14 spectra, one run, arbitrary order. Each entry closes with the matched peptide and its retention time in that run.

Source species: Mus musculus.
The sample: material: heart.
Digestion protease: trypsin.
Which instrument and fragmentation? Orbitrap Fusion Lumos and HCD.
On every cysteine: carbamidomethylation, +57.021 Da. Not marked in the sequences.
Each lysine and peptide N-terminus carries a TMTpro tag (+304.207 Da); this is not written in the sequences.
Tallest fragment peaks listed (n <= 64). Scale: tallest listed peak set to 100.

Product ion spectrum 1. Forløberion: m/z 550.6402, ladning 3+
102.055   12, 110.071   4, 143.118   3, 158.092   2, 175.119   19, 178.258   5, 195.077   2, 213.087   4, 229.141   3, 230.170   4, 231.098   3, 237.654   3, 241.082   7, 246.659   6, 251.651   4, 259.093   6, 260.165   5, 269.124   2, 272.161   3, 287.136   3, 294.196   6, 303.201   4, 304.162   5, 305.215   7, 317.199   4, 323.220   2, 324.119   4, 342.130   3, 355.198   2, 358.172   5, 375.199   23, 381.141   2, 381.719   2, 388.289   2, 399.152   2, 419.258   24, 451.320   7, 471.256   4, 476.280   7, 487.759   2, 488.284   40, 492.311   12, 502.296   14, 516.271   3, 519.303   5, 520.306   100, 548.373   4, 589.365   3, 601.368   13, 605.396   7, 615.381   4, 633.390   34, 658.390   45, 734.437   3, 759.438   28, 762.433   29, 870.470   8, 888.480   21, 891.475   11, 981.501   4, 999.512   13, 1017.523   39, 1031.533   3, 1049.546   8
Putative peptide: NTIEETGILAER (0.99)
Peaks accounted for: 175.119 y1+, 304.162 y2+, 375.199 y3+, 488.284 y4+, 601.368 y5+, 658.390 y6+, 759.438 y7+, 888.480 y8+, 1017.523 y9+, 419.258 b1+, 520.306 b2+, 633.390 b3+, 762.433 b4+, 891.475 b5+, 1049.546 b7+, 158.092 y1-NH3+, 287.136 y2-NH3+, 358.172 y3-NH3+, 471.256 y4-NH3+, 870.470 y8-H2O+, 999.512 y9-H2O+, 502.296 b2-H2O+, 615.381 b3-H2O+, 1031.533 b7-H2O+, 492.311 a2+, 605.396 a3+, 734.437 a4+, 213.087 int. ET-H2O, 231.098 int. ET, 241.082 int. EE-H2O, 259.093 int. EE, 272.161 int. TGI, 102.055 E immonium, 305.215 tag ion
Eluted at 51.6 min

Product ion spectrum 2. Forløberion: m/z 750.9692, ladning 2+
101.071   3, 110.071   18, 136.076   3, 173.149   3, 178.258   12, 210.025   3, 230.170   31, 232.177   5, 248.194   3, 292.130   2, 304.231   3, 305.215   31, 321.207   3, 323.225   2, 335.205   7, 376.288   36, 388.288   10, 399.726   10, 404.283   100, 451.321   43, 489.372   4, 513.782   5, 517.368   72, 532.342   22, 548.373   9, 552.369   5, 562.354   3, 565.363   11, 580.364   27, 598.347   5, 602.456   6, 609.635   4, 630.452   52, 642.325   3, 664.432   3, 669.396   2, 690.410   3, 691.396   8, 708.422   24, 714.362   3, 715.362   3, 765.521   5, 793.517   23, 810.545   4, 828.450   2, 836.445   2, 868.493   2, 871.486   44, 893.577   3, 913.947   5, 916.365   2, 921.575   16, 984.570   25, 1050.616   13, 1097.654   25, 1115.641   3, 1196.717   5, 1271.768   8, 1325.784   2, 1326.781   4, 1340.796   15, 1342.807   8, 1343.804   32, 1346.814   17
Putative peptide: VIIYQEK (0.99)
Peaks accounted for: 451.321 y1+, 580.364 y2+, 708.422 y3+, 871.486 y4+, 984.570 y5+, 1097.654 y6+, 404.283 b1+, 517.368 b2+, 630.452 b3+, 793.517 b4+, 921.575 b5+, 1050.616 b6+, 562.354 y2-H2O+, 690.410 y3-H2O+, 691.396 y3-NH3+, 376.288 a1+, 489.372 a2+, 602.456 a3+, 765.521 a4+, 893.577 a5+, 292.130 int. YQ, 101.071 Q immonium, 136.076 Y immonium, 305.215 tag ion
Eluted at 53.3 min

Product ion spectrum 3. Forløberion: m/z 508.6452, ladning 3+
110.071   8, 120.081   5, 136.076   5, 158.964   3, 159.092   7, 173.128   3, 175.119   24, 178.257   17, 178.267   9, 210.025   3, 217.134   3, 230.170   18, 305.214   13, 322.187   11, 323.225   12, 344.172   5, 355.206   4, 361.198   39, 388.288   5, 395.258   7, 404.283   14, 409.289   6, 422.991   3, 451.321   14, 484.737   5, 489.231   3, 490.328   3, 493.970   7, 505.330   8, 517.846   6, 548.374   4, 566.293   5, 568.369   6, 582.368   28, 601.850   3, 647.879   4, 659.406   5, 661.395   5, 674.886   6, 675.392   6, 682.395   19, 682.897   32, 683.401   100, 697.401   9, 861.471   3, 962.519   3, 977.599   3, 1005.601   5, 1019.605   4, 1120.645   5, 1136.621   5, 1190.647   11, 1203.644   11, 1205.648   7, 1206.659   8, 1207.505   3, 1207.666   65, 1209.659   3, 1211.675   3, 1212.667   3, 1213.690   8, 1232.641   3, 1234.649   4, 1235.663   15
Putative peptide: VTPKEWR (0.95)
Peaks accounted for: 175.119 y1+, 361.198 y2+, 1019.605 y5+, 1120.645 y6+, 404.283 b1+, 505.330 b2+, 517.846 b4++, 582.368 b5++, 344.172 y2-NH3+, 659.406 int. PKE, 159.092 W immonium, 305.214 tag ion
Eluted at 37.5 min

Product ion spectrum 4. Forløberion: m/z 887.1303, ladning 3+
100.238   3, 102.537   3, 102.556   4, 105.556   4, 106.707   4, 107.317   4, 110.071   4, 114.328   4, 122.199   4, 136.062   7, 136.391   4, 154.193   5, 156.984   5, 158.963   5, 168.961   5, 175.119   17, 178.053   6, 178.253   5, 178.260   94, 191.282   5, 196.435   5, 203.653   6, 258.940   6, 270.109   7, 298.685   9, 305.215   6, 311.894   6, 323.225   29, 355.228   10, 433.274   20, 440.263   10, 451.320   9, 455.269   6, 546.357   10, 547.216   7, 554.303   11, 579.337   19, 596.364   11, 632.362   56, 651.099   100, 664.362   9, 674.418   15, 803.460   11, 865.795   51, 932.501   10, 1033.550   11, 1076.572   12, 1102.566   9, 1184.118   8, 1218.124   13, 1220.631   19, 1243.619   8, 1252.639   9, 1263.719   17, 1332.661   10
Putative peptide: QLQEETSPDGIM(+15.99)TEALPPARR (0.99)
Peaks accounted for: 175.119 y1+, 596.364 y5+, 298.685 y5++, 355.228 y6++, 455.269 y8++, 664.362 y12++, 433.274 b1+, 546.357 b2+, 674.418 b3+, 803.460 b4+, 932.501 b5+, 1033.550 b6+, 1332.661 b9+, 579.337 y5-NH3+, 1263.719 y12-CH4SO+, 632.362 y12-CH4SO++, 1102.566 b7-H2O+, 865.795 p-CH4SO+++, 270.109 int. PDG, 305.215 tag ion
Eluted at 43.6 min

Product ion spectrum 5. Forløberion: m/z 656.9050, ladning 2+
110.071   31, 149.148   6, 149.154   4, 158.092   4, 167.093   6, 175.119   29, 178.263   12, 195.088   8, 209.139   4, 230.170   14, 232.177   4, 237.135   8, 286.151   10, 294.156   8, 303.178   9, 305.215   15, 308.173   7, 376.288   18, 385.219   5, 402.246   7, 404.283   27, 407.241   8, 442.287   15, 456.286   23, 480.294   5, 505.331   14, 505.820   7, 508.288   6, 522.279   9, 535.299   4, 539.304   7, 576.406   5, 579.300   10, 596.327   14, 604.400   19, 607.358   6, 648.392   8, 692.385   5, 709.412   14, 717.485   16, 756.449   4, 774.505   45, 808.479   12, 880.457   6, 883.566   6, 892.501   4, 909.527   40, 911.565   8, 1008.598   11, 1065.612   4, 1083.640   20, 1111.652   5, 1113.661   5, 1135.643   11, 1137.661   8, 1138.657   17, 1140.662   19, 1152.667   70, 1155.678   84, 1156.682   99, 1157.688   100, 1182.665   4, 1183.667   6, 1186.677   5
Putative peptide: VTVLGHVQR (0.99)
Peaks accounted for: 175.119 y1+, 303.178 y2+, 402.246 y3+, 539.304 y4+, 596.327 y5+, 709.412 y6+, 808.479 y7+, 909.527 y8+, 404.283 b1+, 505.331 b2+, 604.400 b3+, 717.485 b4+, 774.505 b5+, 911.565 b6+, 456.286 b6++, 505.820 b7++, 158.092 y1-NH3+, 286.151 y2-NH3+, 385.219 y3-NH3+, 522.279 y4-NH3+, 579.300 y5-NH3+, 692.385 y6-NH3+, 892.501 y8-NH3+, 376.288 a1+, 576.406 a3+, 883.566 a6+, 648.392 p-NH3++, 294.156 int. GHV, 308.173 int. LGH, 407.241 int. VLGH, 110.071 H immonium, 305.215 tag ion
Eluted at 31.9 min

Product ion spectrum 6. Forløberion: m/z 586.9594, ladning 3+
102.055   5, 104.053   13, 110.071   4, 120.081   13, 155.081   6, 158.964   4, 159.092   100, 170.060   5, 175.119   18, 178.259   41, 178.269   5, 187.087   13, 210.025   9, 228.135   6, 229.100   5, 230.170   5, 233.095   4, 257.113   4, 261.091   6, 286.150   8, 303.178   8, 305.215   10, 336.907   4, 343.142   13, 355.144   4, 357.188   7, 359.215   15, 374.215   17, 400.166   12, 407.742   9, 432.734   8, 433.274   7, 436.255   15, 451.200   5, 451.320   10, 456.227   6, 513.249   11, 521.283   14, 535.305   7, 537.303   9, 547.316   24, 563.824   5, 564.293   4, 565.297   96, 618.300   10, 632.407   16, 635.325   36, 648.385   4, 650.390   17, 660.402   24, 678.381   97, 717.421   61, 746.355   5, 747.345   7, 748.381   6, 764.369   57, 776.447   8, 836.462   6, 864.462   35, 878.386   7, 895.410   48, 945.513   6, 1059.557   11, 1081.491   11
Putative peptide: MEIWMENFAQR (0.99)
Peaks accounted for: 175.119 y1+, 303.178 y2+, 374.215 y3+, 521.283 y4+, 635.325 y5+, 764.369 y6+, 895.410 y7+, 1081.491 y8+, 436.255 b1+, 565.297 b2+, 678.381 b3+, 864.462 b4+, 286.150 y2-NH3+, 357.188 y3-NH3+, 618.300 y5-NH3+, 746.355 y6-H2O+, 747.345 y6-NH3+, 878.386 y7-NH3+, 537.303 a2+, 650.390 a3+, 836.462 a4+, 233.095 int. ME-CO, 261.091 int. ME, 102.055 E immonium, 104.053 M immonium, 120.081 F immonium, 159.092 W immonium, 305.215 tag ion
Eluted at 88.6 min

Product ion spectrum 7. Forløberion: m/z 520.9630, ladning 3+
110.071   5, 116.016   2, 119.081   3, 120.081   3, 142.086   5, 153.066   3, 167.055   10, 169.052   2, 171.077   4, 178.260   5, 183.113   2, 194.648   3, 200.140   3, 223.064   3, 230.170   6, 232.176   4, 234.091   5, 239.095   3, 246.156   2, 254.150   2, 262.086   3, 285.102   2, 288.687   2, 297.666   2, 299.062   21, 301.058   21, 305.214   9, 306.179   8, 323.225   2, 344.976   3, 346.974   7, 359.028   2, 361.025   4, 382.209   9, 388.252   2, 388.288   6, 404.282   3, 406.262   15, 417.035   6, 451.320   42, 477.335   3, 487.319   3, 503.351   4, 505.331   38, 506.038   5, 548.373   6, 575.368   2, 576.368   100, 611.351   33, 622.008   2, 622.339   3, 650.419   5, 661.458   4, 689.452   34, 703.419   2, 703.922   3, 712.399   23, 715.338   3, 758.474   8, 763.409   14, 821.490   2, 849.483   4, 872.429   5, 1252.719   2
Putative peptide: TVALCTCK (0.99)
Peaks accounted for: 451.320 y1+, 611.351 y2+, 306.179 y2++, 712.399 y3+, 872.429 y4+, 406.262 b1+, 505.331 b2+, 576.368 b3+, 689.452 b4+, 849.483 b5+, 297.666 y2-NH3++, 487.319 b2-H2O+, 477.335 a2+, 548.373 a3+, 661.458 a4+, 821.490 a5+, 234.091 int. CT-CO, 262.086 int. CT, 305.214 tag ion
Eluted at 41.5 min

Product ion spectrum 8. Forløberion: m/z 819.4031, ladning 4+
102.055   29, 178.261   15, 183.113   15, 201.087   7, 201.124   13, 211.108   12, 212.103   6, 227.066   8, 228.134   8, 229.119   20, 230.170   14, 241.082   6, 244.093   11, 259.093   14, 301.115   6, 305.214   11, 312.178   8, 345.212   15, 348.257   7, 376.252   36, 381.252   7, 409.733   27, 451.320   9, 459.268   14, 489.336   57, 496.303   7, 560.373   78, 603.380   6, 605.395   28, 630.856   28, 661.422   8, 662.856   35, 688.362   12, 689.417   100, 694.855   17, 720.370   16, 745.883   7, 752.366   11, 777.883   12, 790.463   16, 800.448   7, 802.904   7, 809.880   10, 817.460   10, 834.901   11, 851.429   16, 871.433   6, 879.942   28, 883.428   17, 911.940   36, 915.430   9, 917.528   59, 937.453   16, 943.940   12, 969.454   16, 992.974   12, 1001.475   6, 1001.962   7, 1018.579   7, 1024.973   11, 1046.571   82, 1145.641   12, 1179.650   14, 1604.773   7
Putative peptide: ALAEEVEVQDGPNDDGEM(+15.99)FM(+15.99)RPGK (0.99)
Peaks accounted for: 451.320 y1+, 605.395 y3+, 381.252 y4++, 694.855 y9++, 752.366 y10++, 809.880 y11++, 915.430 y13++, 943.940 y14++, 376.252 b1+, 489.336 b2+, 560.373 b3+, 689.417 b4+, 917.528 b6+, 1046.571 b7+, 1145.641 b8+, 662.856 y9-CH4SO++, 720.370 y10-CH4SO++, 777.883 y11-CH4SO++, 883.428 y13-CH4SO++, 911.940 y14-CH4SO++, 800.448 b5-H2O+, 348.257 a1+, 661.422 a4+, 1018.579 a7+, 201.087 int. AE, 201.124 int. EV-CO, 211.108 int. EV-H2O, 212.103 int. PN, 228.134 int. VQ, 229.119 int. EV, 241.082 int. EE-H2O, 244.093 int. QD, 259.093 int. EE, 301.115 int. QDG, 102.055 E immonium, 305.214 tag ion
Eluted at 54.7 min

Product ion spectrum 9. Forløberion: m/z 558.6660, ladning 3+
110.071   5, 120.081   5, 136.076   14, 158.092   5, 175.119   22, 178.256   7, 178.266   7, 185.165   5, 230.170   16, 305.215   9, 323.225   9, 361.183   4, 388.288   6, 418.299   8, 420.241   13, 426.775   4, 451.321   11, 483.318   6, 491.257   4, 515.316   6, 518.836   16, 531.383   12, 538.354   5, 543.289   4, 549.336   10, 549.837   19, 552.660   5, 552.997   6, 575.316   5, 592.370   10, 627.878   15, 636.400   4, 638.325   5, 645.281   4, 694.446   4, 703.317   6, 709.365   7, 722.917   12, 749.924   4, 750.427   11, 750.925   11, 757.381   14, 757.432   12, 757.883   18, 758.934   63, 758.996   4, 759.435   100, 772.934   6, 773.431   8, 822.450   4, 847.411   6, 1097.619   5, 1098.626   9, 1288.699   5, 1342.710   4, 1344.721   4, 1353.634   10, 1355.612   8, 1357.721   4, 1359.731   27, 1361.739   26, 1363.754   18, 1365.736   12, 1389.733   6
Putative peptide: DKLAFTQSR (0.99)
Peaks accounted for: 175.119 y1+, 491.257 y4+, 638.325 y5+, 709.365 y6+, 822.450 y7+, 627.878 y8++, 420.241 b1+, 426.775 b2++, 483.318 b3++, 518.836 b4++, 592.370 b5++, 158.092 y1-NH3+, 552.660 p-H2O+++, 120.081 F immonium, 305.215 tag ion, 552.997 p-H2O+++ iso1
Eluted at 39.1 min

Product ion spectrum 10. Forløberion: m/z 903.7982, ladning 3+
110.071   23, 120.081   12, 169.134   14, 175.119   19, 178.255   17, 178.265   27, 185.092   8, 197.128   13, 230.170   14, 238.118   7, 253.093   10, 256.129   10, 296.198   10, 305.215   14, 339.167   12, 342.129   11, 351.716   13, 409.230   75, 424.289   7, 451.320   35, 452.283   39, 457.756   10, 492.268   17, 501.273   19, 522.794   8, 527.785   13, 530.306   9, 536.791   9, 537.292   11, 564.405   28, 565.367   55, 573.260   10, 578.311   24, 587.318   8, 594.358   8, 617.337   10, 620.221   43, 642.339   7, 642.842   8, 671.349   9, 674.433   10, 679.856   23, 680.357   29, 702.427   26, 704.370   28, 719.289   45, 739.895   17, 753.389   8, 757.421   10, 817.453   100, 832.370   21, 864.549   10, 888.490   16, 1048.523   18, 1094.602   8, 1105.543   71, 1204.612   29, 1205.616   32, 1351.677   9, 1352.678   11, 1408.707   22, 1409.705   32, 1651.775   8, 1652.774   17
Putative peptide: FLHDPSATQGFVGCALSSNIQR (0.90) / FLHDPSATQGFVGCLASSNIQR (0.05)
The peaks leave doubt about the order of one residue pair.
Peaks accounted for (first sequence): 175.119 y1+, 530.306 y4+, 617.337 y5+, 704.370 y6+, 888.490 y8+, 1048.523 y9+, 1105.543 y10+, 1204.612 y11+, 1351.677 y12+, 1408.707 y13+, 452.283 b1+, 565.367 b2+, 702.427 b3+, 351.716 b3++, 817.453 b4+, 409.230 b4++, 457.756 b5++, 501.273 b6++, 536.791 b7++, 587.318 b8++, 679.856 b10++, 753.389 b11++, 492.268 b6-H2O++, 527.785 b7-H2O++, 578.311 b8-H2O++, 642.339 b9-H2O++, 424.289 a1+, 674.433 a3+, 185.092 int. PS, 238.118 int. PSA-H2O, 253.093 int. HD, 256.129 int. PSA, 110.071 H immonium, 120.081 F immonium, 305.215 tag ion, 537.292 b7++ iso1, 642.842 b9-H2O++ iso1, 680.357 b10++ iso1, 1205.616 y11+ iso1, 1352.678 y12+ iso1, 1409.705 y13+ iso1
Eluted at 70.6 min

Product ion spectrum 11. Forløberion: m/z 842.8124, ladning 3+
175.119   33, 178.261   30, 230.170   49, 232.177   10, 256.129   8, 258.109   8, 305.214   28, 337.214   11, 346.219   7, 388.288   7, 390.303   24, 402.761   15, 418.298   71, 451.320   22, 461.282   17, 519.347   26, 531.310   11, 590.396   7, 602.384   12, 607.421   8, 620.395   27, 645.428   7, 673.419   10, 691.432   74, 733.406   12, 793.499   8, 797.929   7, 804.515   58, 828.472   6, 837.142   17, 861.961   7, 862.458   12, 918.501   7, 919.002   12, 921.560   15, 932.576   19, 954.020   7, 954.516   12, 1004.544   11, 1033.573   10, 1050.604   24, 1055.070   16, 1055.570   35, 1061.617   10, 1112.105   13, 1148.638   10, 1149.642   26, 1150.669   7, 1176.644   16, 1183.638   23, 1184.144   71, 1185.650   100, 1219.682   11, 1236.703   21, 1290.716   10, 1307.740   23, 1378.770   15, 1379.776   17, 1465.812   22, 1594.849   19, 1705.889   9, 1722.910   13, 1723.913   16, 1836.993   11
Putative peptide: LTTALQESAASVEQWKR (0.99)
Peaks accounted for: 175.119 y1+, 607.421 y2+, 793.499 y3+, 921.560 y4+, 461.282 y4++, 1050.604 y5+, 1236.703 y7+, 1307.740 y8+, 1378.770 y9+, 1465.812 y10+, 733.406 y10++, 1594.849 y11+, 797.929 y11++, 1722.910 y12+, 861.961 y12++, 918.501 y13++, 954.020 y14++, 1004.544 y15++, 1055.070 y16++, 418.298 b1+, 519.347 b2+, 620.395 b3+, 691.432 b4+, 804.515 b5+, 932.576 b6+, 1061.617 b7+, 1148.638 b8+, 1219.682 b9+, 1290.716 b10+, 590.396 y2-NH3+, 1033.573 y5-NH3+, 1705.889 y12-NH3+, 602.384 b3-H2O+, 673.419 b4-H2O+, 390.303 a1+, 837.142 p-NH3+++, 258.109 int. QE, 305.214 tag ion, 862.458 y12++ iso1, 919.002 y13++ iso1, 954.516 y14++ iso1, 1055.570 y16++ iso1, 1379.776 y9+ iso1, 1723.913 y12+ iso1
Eluted at 85.5 min

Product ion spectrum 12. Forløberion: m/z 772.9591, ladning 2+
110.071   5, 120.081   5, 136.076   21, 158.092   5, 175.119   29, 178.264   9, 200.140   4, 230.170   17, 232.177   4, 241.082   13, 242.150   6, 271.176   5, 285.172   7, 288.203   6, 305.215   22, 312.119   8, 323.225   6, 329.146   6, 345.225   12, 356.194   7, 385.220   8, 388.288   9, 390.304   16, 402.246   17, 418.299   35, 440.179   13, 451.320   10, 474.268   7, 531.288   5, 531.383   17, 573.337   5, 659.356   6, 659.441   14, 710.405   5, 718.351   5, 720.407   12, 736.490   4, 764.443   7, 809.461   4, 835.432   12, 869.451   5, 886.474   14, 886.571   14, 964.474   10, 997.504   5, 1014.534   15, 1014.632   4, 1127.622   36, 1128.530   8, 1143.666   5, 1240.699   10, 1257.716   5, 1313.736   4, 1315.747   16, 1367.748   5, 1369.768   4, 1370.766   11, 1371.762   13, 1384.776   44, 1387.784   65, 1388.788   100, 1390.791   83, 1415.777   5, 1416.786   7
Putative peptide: LLQNIQENIR (0.99)
Peaks accounted for: 175.119 y1+, 288.203 y2+, 402.246 y3+, 531.288 y4+, 886.474 y7+, 1014.534 y8+, 1127.622 y9+, 418.299 b1+, 531.383 b2+, 659.441 b3+, 886.571 b5+, 1014.632 b6+, 1143.666 b7+, 1257.716 b8+, 158.092 y1-NH3+, 271.176 y2-NH3+, 385.220 y3-NH3+, 869.451 y7-NH3+, 997.504 y8-NH3+, 1240.699 b8-NH3+, 390.304 a1+, 764.443 p-NH3++, 356.194 int. LQN, 305.215 tag ion
Eluted at 69.0 min

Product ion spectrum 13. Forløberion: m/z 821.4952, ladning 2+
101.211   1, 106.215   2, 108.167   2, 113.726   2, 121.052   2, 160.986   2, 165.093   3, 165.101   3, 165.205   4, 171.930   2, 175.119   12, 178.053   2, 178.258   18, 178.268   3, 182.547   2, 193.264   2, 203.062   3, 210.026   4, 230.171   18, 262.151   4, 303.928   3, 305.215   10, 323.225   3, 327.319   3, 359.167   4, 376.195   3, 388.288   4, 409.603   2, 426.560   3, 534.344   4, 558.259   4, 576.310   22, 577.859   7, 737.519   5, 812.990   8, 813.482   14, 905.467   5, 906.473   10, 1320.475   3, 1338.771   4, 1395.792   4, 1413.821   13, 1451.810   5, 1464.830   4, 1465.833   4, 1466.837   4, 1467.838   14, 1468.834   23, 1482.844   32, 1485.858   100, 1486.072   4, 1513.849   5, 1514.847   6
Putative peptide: KSLESINSR (0.99)
Peaks accounted for: 175.119 y1+, 262.151 y2+, 376.195 y3+, 576.310 y5+, 905.467 y8+, 737.519 b1+, 359.167 y3-NH3+, 812.990 p-NH3++, 305.215 tag ion
Eluted at 28.5 min

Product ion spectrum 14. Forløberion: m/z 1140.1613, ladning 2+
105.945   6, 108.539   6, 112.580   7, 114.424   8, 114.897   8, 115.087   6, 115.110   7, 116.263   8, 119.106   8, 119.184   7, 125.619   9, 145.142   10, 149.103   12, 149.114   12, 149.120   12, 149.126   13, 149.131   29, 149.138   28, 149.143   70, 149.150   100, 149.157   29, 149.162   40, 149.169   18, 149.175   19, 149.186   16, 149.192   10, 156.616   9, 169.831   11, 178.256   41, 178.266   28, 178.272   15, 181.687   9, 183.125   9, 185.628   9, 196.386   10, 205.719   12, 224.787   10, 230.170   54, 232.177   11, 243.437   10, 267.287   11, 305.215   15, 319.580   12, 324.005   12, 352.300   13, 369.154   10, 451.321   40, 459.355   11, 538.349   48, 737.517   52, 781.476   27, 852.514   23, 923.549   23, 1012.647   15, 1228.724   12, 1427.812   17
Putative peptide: KFQSEQAAGSVSK (0.99)
Peaks accounted for: 451.321 y1+, 538.349 y2+, 781.476 y5+, 852.514 y6+, 923.549 y7+, 737.517 b1+, 1012.647 b3+, 1228.724 b5+, 1427.812 b7+, 305.215 tag ion
Eluted at 35.1 min